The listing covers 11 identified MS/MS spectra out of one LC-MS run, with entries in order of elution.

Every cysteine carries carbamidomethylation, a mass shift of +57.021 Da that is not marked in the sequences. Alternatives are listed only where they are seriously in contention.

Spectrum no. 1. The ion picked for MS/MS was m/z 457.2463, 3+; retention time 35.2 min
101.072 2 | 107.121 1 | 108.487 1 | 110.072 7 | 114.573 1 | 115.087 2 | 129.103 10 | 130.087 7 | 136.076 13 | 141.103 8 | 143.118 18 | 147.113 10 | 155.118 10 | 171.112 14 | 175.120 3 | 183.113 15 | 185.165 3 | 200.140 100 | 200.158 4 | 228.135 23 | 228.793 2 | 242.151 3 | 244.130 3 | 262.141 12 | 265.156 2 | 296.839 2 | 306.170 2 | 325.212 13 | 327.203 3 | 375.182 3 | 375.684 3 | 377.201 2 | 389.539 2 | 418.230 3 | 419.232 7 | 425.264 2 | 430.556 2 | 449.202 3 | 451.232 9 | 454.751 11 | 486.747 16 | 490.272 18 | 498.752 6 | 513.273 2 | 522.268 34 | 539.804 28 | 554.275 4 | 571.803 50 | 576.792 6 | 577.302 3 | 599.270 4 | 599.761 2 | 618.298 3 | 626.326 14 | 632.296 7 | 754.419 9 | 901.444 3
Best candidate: NIVAAM[Oxidation]KAHGVDK
Confidence in the match: 99%
Other contenders: none in contention
Calculated monoisotopic mass: 1368.7184 Da
Mass error: -0.9 ppm
Backbone bonds with an ion: 10 of 12
Measured neutral mass: 1368.717 Da
Order not fixed by the main ion series: A8-H9, G10-V11
Annotation: [(147.113, "y1"), (262.141, "y2"), (418.230, "y4"), (626.326, "y6"), (754.419, "y7"), (451.232, "y8 2+"), (486.747, "y9 2+"), (522.268, "y10 2+"), (571.803, "y11 2+"), (419.232, "y12 3+"), (228.135, "b2"), (327.203, "b3"), (129.103, "y1-H2O"), (130.087, "y1-NH3"), (244.130, "y2-H2O"), (454.751, "y9-CH4SO 2+"), (490.272, "y10-CH4SO 2+"), (539.804, "y11-CH4SO 2+"), (200.140, "a2"), (143.118, "internal VA-CO"), (171.112, "internal VA"), (242.151, "internal VAA"), (110.072, "imm(H)")]

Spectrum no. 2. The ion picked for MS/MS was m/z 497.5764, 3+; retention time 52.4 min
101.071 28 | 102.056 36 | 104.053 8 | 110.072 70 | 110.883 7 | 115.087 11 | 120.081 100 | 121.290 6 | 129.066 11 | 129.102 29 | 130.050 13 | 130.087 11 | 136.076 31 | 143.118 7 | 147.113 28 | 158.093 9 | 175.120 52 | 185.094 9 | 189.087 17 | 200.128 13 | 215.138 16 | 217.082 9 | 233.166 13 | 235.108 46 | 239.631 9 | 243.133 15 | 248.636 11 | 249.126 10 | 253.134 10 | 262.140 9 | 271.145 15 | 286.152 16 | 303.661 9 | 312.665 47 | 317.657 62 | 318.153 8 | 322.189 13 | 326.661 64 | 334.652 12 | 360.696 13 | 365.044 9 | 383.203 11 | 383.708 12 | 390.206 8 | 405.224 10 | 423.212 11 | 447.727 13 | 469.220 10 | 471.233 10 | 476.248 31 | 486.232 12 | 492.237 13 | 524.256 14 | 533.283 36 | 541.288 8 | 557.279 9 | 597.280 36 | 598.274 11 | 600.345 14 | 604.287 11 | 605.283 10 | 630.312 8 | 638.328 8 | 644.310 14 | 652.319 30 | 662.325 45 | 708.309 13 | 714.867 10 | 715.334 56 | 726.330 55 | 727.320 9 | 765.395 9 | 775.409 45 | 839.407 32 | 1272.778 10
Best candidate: ERHTQLEQM[Oxidation]FR
Confidence in the match: 99%
Other contenders: none in contention
Calculated monoisotopic mass: 1489.7096 Da
Mass error: -1.5 ppm
Backbone bonds with an ion: 9 of 10
Measured neutral mass: 1489.707 Da
Order not fixed by the main ion series: E1-R2
Annotation: [(175.120, "y1"), (322.189, "y2"), (469.220, "y3"), (597.280, "y4"), (726.330, "y5"), (839.407, "y6"), (286.152, "b2"), (423.212, "b3"), (524.256, "b4"), (652.319, "b5"), (326.661, "b5 2+"), (765.395, "b6"), (383.203, "b6 2+"), (447.727, "b7 2+"), (158.093, "y1-NH3"), (405.224, "y3-CH4SO"), (533.283, "y4-CH4SO"), (662.325, "y5-CH4SO"), (708.309, "y5-H2O"), (775.409, "y6-CH4SO"), (317.657, "b5-H2O 2+"), (318.153, "b5-NH3 2+"), (102.056, "a1"), (476.248, "prec-CH4SO 3+"), (215.138, "internal LE-CO"), (243.133, "internal LE"), (101.071, "imm(Q)"), (104.053, "imm(M)"), (110.072, "imm(H)"), (120.081, "imm(F)")]

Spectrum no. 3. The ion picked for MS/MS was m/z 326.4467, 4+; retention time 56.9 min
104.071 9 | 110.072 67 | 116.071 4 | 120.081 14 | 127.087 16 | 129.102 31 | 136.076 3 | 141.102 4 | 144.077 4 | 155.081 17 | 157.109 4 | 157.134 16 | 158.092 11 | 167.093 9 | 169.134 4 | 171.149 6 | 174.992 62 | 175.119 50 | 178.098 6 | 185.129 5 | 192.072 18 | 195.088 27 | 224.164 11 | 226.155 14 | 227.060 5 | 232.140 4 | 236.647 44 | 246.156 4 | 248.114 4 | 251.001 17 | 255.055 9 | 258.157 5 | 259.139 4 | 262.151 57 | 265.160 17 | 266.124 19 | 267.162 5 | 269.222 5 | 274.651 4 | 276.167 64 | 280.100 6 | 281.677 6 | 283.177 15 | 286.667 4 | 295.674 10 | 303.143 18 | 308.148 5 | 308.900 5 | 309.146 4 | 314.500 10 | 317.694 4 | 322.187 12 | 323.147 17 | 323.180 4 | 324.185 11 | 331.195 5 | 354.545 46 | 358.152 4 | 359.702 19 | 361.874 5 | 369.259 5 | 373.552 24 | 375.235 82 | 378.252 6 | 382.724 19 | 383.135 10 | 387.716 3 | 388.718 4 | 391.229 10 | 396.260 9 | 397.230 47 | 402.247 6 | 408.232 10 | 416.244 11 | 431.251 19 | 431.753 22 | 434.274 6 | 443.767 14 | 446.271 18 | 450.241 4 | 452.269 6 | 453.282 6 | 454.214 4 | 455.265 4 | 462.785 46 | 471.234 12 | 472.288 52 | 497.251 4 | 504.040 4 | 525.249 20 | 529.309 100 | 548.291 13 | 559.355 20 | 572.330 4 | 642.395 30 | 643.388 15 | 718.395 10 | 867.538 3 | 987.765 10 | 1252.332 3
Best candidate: LAGHGPKLGPVTR
Confidence in the match: 99%
Other contenders: none in contention
Calculated monoisotopic mass: 1301.7568 Da
Mass error: +0.7 ppm
Backbone bonds with an ion: 11 of 12
Measured neutral mass: 1301.758 Da
Order not fixed by the main ion series: P6-K7
Annotation: [(175.119, "y1"), (276.167, "y2"), (375.235, "y3"), (472.288, "y4"), (236.647, "y4 2+"), (529.309, "y5"), (265.160, "y5 2+"), (642.395, "y6"), (867.538, "y8"), (434.274, "y8 2+"), (462.785, "y9 2+"), (354.545, "y10 3+"), (373.552, "y11 3+"), (397.230, "y12 3+"), (185.129, "b2"), (331.195, "b7 2+"), (416.244, "b9 2+"), (157.109, "y1-H2O"), (158.092, "y1-NH3"), (258.157, "y2-H2O"), (259.139, "y2-NH3"), (455.265, "y4-NH3"), (157.134, "a2"), (322.187, "prec-NH3 4+"), (127.087, "internal GP-CO"), (155.081, "internal GP"), (167.093, "internal GH-CO"), (195.088, "internal GH"), (226.155, "internal PK"), (266.124, "internal AGH"), (283.177, "internal GPK"), (323.147, "internal AGHG"), (396.260, "internal GPKL"), (110.072, "imm(H)")]

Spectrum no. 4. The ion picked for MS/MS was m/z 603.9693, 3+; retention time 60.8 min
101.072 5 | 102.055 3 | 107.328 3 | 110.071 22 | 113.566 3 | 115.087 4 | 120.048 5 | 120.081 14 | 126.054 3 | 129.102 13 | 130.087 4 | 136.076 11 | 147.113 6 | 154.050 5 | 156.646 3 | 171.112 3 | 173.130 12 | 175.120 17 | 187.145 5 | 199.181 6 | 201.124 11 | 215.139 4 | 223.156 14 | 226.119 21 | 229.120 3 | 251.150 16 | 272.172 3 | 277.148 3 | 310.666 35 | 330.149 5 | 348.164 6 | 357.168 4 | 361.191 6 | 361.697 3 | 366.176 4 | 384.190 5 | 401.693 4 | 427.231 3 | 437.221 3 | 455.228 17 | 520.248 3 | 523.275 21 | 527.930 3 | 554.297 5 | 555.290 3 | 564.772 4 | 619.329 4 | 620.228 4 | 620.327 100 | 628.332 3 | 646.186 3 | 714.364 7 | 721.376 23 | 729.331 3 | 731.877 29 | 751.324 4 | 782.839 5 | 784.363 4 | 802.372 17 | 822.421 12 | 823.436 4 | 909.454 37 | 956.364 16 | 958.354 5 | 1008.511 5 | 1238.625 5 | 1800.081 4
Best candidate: LSM[Oxidation]PQSAAVSTTPPHNR
Confidence in the match: 99%
Other contenders: none in contention
Calculated monoisotopic mass: 1808.8839 Da
Mass error: +1.2 ppm
Backbone bonds with an ion: 10 of 16
Measured neutral mass: 1808.886 Da
Order not fixed by the main ion series: L1-S2, P4-Q5, S6-A8, P14-N16
Annotation: [(175.120, "y1"), (523.275, "y4"), (620.327, "y5"), (310.666, "y5 2+"), (721.376, "y6"), (361.191, "y6 2+"), (822.421, "y7"), (909.454, "y8"), (455.228, "y8 2+"), (1008.511, "y9"), (619.329, "y12 2+"), (731.877, "y14 2+"), (201.124, "b2"), (348.164, "b3"), (802.372, "b8"), (330.149, "b3-H2O"), (784.363, "b8-H2O"), (173.130, "a2"), (171.112, "internal AV"), (226.119, "internal PQ"), (384.190, "internal PQSA"), (554.297, "internal PQSAAV"), (101.072, "imm(Q)"), (110.071, "imm(H)")]

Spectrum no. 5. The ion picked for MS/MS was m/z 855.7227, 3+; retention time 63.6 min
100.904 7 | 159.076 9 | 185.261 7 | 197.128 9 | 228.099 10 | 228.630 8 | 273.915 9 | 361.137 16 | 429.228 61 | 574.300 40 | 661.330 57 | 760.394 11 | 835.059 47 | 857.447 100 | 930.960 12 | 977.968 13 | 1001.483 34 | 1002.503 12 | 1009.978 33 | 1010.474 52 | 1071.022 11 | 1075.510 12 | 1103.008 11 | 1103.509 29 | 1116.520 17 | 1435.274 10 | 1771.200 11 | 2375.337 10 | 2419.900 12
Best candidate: ASSDGEGTM[Oxidation]SRPASVDGSPVSPSTNR
Confidence in the match: 90%
Other contenders: none in contention
Calculated monoisotopic mass: 2564.1409 Da
Mass error: +2.1 ppm
Backbone bonds with an ion: 10 of 25
Measured neutral mass: 2564.146 Da
Order not fixed by the main ion series: A1-S2, S3-D4, G5-E6, G7-T8, M9-V15, G17-S18, P22-R26
Annotation: [(574.300, "y5"), (661.330, "y6"), (760.394, "y7"), (857.447, "y8"), (429.228, "y8 2+"), (1001.483, "y10"), (1116.520, "y11"), (930.960, "y18 2+"), (1009.978, "y20 2+"), (1103.008, "y22 2+"), (159.076, "b2"), (361.137, "b4"), (228.099, "b3-H2O"), (197.128, "internal PV"), (1010.474, "y20 2+ isotope")]

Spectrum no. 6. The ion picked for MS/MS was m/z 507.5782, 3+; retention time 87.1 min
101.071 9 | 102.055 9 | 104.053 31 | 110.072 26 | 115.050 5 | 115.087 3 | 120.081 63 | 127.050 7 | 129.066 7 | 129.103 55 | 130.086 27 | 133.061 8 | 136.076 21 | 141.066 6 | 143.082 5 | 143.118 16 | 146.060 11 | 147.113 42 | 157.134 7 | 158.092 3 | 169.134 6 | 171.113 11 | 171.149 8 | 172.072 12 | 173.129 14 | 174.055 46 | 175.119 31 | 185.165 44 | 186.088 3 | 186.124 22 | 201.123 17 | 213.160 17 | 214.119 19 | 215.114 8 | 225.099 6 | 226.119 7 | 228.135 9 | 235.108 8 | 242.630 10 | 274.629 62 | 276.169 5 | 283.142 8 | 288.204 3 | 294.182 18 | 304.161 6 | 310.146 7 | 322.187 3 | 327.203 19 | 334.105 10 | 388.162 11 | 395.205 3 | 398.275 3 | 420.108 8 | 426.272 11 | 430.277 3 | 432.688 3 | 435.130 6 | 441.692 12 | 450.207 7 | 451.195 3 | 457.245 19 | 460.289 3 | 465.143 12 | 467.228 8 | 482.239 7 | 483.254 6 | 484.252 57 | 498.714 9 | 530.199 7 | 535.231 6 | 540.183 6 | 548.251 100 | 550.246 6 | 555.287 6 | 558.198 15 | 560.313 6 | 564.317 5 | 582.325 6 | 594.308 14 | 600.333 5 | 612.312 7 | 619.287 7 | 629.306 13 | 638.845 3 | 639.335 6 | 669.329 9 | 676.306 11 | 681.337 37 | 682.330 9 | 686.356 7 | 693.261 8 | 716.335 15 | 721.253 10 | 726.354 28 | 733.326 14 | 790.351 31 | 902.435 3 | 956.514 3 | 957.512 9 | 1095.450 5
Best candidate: LVNVSSMGGGAPM[Oxidation]ER
Confidence in the match: 99%
Other contenders: none in contention
Calculated monoisotopic mass: 1519.7123 Da
Mass error: +0.3 ppm
Backbone bonds with an ion: 12 of 14
Measured neutral mass: 1519.713 Da
Order not fixed by the main ion series: L1-V2
Annotation: [(175.119, "y1"), (304.161, "y2"), (451.195, "y3"), (548.251, "y4"), (274.629, "y4 2+"), (619.287, "y5"), (310.146, "y5 2+"), (676.306, "y6"), (733.326, "y7"), (790.351, "y8"), (1095.450, "y11"), (213.160, "b2"), (327.203, "b3"), (426.272, "b4"), (600.333, "b6"), (902.435, "b10"), (158.092, "y1-NH3"), (484.252, "y4-CH4SO"), (242.630, "y4-CH4SO 2+"), (555.287, "y5-CH4SO"), (612.312, "y6-CH4SO"), (669.329, "y7-CH4SO"), (726.354, "y8-CH4SO"), (582.325, "b6-H2O"), (185.165, "a2"), (398.275, "a4"), (172.072, "internal GGG"), (186.088, "internal GGA"), (226.119, "internal GAP"), (283.142, "internal GGAP"), (102.055, "imm(E)"), (104.053, "imm(M)")]

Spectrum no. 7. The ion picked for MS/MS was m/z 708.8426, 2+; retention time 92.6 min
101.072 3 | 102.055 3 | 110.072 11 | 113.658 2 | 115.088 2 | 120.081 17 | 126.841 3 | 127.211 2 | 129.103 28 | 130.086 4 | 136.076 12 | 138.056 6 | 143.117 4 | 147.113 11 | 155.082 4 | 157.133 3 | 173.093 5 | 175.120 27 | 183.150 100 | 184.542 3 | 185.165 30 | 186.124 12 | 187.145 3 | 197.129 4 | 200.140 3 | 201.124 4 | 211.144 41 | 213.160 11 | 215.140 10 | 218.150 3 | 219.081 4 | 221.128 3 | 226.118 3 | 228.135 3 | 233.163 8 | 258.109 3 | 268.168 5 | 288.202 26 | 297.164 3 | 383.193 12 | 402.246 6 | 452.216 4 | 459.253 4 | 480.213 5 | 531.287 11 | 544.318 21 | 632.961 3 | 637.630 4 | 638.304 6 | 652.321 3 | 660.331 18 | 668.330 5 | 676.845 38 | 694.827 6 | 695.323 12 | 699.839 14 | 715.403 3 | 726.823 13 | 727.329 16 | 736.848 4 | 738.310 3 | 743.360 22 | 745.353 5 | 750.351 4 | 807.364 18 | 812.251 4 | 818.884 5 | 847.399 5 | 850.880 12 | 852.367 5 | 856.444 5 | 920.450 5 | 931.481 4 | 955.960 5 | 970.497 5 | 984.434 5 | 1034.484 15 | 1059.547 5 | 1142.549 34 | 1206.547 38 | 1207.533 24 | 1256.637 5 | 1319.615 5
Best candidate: PLGDNLM[Oxidation]EENIR
Confidence in the match: 99%
Other contenders: none in contention
Calculated monoisotopic mass: 1415.6715 Da
Mass error: -0.6 ppm
Backbone bonds with an ion: 11 of 11
Measured neutral mass: 1415.671 Da
Order not fixed by the main ion series: none
Annotation: [(175.120, "y1"), (288.202, "y2"), (402.246, "y3"), (531.287, "y4"), (660.331, "y5"), (807.364, "y6"), (920.450, "y7"), (1034.484, "y8"), (1206.547, "y10"), (1319.615, "y11"), (211.144, "b2"), (268.168, "b3"), (383.193, "b4"), (452.216, "y7-NH3 2+"), (970.497, "y8-CH4SO"), (1142.549, "y10-CH4SO"), (480.213, "b5-NH3"), (183.150, "a2"), (676.845, "prec-CH4SO 2+"), (699.839, "prec-H2O 2+"), (102.055, "imm(E)")]

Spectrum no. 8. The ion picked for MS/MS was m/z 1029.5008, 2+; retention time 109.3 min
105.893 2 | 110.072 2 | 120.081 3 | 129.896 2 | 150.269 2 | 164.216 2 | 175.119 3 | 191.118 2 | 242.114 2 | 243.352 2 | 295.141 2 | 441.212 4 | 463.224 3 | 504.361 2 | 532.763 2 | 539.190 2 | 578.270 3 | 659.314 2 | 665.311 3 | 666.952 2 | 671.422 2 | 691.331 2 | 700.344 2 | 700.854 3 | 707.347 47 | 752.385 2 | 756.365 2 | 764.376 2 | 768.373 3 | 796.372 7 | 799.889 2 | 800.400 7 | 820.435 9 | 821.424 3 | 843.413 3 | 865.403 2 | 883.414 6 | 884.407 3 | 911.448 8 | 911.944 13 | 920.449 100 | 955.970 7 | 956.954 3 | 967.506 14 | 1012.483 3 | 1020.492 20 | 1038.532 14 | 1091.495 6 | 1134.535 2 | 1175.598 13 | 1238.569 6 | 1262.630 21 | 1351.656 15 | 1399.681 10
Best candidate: FAPGSAQHSHAFLPFSGGSR
Confidence in the match: 99%
Other contenders: none in contention
Calculated monoisotopic mass: 2056.9868 Da
Mass error: +0.1 ppm
Backbone bonds with an ion: 14 of 19
Measured neutral mass: 2056.987 Da
Order not fixed by the main ion series: P3-G4, P14-F15, S16-S19
Annotation: [(175.119, "y1"), (463.224, "y5"), (707.347, "y7"), (820.435, "y8"), (967.506, "y9"), (1038.532, "y10"), (1175.598, "y11"), (1262.630, "y12"), (1399.681, "y13"), (700.344, "y13 2+"), (764.376, "y14 2+"), (799.889, "y15 2+"), (843.413, "y16 2+"), (920.449, "y18 2+"), (955.970, "y19 2+"), (659.314, "b7"), (796.372, "b8"), (883.414, "b9"), (1091.495, "b11"), (1238.569, "b12"), (1351.656, "b13"), (691.331, "y13-H2O 2+"), (911.448, "y18-H2O 2+"), (911.944, "y18-NH3 2+"), (865.403, "b9-H2O"), (191.118, "a2"), (768.373, "a8"), (1020.492, "prec-H2O 2+"), (242.114, "internal PGS"), (441.212, "internal PGSAQ"), (578.270, "internal PGSAQH"), (110.072, "imm(H)"), (120.081, "imm(F)")]

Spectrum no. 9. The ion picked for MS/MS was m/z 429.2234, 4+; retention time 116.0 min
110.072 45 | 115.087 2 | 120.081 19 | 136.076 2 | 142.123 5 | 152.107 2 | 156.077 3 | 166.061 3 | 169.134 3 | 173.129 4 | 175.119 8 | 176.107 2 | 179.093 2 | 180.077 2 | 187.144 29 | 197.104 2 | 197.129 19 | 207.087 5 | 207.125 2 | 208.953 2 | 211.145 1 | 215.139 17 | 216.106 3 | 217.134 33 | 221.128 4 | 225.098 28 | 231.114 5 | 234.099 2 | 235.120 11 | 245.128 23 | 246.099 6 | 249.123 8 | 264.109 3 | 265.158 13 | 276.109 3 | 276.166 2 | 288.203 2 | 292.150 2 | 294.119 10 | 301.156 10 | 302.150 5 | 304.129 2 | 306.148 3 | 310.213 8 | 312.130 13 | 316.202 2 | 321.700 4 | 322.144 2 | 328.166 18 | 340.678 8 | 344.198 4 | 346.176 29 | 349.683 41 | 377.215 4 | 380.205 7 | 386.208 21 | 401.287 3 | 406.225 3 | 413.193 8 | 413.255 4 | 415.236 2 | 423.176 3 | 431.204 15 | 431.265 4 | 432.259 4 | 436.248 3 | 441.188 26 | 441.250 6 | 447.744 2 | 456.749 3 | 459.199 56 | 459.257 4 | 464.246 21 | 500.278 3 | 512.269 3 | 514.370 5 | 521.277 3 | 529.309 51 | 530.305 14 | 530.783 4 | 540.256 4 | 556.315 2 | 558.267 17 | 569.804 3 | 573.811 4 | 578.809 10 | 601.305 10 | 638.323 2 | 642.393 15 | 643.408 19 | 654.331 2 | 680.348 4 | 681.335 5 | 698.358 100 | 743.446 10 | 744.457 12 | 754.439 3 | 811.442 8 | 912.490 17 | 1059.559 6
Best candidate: HSSFVPFTIPHSTTR
Confidence in the match: 99%
Other contenders: none in contention
Calculated monoisotopic mass: 1712.8635 Da
Mass error: +0.6 ppm
Backbone bonds with an ion: 13 of 14
Measured neutral mass: 1712.864 Da
Order not fixed by the main ion series: H1-S2
Annotation: [(175.119, "y1"), (276.166, "y2"), (377.215, "y3"), (464.246, "y4"), (601.305, "y5"), (301.156, "y5 2+"), (698.358, "y6"), (349.683, "y6 2+"), (811.442, "y7"), (406.225, "y7 2+"), (912.490, "y8"), (456.749, "y8 2+"), (1059.559, "y9"), (578.809, "y10 2+"), (386.208, "y10 3+"), (225.098, "b2"), (312.130, "b3"), (459.199, "b4"), (558.267, "b5"), (328.166, "b6 2+"), (292.150, "y5-H2O 2+"), (680.348, "y6-H2O"), (681.335, "y6-NH3"), (340.678, "y6-H2O 2+"), (447.744, "y8-H2O 2+"), (521.277, "y9-H2O 2+"), (569.804, "y10-H2O 2+"), (207.087, "b2-H2O"), (294.119, "b3-H2O"), (441.188, "b4-H2O"), (540.256, "b5-H2O"), (197.104, "a2"), (431.204, "a4"), (169.134, "internal VP-CO"), (187.144, "internal TI-CO"), (197.129, "internal VP"), (207.125, "internal PH-CO"), (211.145, "internal IP"), (215.139, "internal TI"), (217.134, "internal PF-CO"), (221.128, "internal FT-CO"), (231.114, "internal FT-H2O"), (235.120, "internal PH"), (245.128, "internal PF"), (249.123, "internal FT"), (344.198, "internal FVP"), (346.176, "internal PFT"), (459.257, "internal PFTI"), (556.315, "internal PFTIP"), (110.072, "imm(H)"), (120.081, "imm(F)")]

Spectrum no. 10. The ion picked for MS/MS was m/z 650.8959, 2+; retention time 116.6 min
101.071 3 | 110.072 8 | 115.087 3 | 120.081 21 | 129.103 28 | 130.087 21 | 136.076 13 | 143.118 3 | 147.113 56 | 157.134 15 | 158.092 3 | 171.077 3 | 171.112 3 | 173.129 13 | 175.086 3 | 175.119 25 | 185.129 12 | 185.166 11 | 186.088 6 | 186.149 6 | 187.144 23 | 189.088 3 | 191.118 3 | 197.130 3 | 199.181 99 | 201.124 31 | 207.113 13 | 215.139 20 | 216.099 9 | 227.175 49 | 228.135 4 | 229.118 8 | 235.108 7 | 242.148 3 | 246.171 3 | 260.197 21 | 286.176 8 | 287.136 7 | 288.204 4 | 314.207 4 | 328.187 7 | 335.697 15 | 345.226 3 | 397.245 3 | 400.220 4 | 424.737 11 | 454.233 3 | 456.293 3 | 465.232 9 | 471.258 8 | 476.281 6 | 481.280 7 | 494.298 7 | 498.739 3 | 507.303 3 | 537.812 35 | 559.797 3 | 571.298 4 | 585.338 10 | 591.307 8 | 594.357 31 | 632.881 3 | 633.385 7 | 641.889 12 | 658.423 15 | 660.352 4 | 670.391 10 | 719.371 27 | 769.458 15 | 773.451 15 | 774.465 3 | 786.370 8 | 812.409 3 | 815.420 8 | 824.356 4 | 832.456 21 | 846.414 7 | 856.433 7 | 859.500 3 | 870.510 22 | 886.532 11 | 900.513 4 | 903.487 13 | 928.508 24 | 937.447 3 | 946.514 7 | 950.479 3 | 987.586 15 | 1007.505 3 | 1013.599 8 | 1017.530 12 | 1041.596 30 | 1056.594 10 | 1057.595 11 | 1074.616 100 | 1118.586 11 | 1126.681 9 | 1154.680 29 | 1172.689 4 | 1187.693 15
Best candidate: ILSTIDRELLK
Confidence in the match: 99%
Other contenders: none in contention
Calculated monoisotopic mass: 1299.7762 Da
Mass error: +0.8 ppm
Backbone bonds with an ion: 9 of 10
Measured neutral mass: 1299.777 Da
Order not fixed by the main ion series: R7-E8
Annotation: [(147.113, "y1"), (260.197, "y2"), (658.423, "y5"), (773.451, "y6"), (886.532, "y7"), (987.586, "y8"), (494.298, "y8 2+"), (1074.616, "y9"), (537.812, "y9 2+"), (1187.693, "y10"), (594.357, "y10 2+"), (227.175, "b2"), (314.207, "b3"), (928.508, "b8"), (1041.596, "b9"), (1154.680, "b10"), (129.103, "y1-H2O"), (130.087, "y1-NH3"), (1057.595, "y9-NH3"), (397.245, "b4-H2O"), (199.181, "a2"), (900.513, "a8"), (1013.599, "a9"), (1126.681, "a10"), (641.889, "prec-H2O 2+"), (171.077, "internal ST-H2O"), (173.129, "internal LS-CO"), (187.144, "internal TI-CO"), (189.088, "internal ST"), (197.130, "internal TI-H2O"), (201.124, "internal LS"), (215.139, "internal TI"), (229.118, "internal ID")]

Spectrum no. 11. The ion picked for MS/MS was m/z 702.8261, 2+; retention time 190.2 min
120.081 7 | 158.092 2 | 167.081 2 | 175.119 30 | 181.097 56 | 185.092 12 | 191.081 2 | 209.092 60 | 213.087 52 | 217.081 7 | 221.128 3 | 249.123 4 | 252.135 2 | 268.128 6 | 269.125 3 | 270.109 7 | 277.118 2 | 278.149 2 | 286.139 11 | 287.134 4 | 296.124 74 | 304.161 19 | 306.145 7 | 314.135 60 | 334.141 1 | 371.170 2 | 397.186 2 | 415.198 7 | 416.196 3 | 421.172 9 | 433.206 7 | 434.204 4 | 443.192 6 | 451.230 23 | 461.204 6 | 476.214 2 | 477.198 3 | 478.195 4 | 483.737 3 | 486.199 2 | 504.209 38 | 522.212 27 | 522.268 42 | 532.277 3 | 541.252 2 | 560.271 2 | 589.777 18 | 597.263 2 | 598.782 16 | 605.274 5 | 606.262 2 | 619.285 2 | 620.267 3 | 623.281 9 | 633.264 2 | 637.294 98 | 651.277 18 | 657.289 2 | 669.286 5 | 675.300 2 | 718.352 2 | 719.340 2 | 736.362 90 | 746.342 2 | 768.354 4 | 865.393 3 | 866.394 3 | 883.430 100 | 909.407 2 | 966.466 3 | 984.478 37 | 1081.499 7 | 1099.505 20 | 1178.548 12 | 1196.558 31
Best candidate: [Gln->pyro-Glu]-QPPDTFVDAFER
Confidence in the match: 99%
Other contenders: none in contention
Calculated monoisotopic mass: 1403.6357 Da
Mass error: +1.4 ppm
Backbone bonds with an ion: 10 of 11
Measured neutral mass: 1403.638 Da
Order not fixed by the main ion series: Q1-P2
Annotation: [(175.119, "y1"), (304.161, "y2"), (451.230, "y3"), (522.268, "y4"), (637.294, "y5"), (736.362, "y6"), (883.430, "y7"), (984.478, "y8"), (1099.505, "y9"), (1196.558, "y10"), (598.782, "y10 2+"), (209.092, "b2"), (306.145, "b3"), (421.172, "b4"), (669.286, "b6"), (768.354, "b7"), (158.092, "y1-NH3"), (287.134, "y2-NH3"), (434.204, "y3-NH3"), (619.285, "y5-H2O"), (620.267, "y5-NH3"), (718.352, "y6-H2O"), (719.340, "y6-NH3"), (966.466, "y8-H2O"), (483.737, "y8-H2O 2+"), (1081.499, "y9-H2O"), (541.252, "y9-H2O 2+"), (1178.548, "y10-H2O"), (589.777, "y10-H2O 2+"), (191.081, "b2-H2O"), (504.209, "b5-H2O"), (651.277, "b6-H2O"), (181.097, "a2"), (278.149, "a3"), (185.092, "internal PD-CO"), (213.087, "internal PD"), (217.081, "internal DT"), (221.128, "internal TF-CO"), (249.123, "internal TF"), (277.118, "internal FE"), (286.139, "internal VDA"), (296.124, "internal PDT-H2O"), (314.135, "internal PDT"), (334.141, "internal DAF"), (433.206, "internal FVDA"), (461.204, "internal PDTF"), (560.271, "internal PDTFV"), (675.300, "internal PDTFVD"), (120.081, "imm(F)")]

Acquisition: The analysed material came from Homo sapiens. Sample details: method: Q Exactive, LC-MS/MS. Proteolytic enzyme: trypsin. The peptide ions were fragmented by HCD.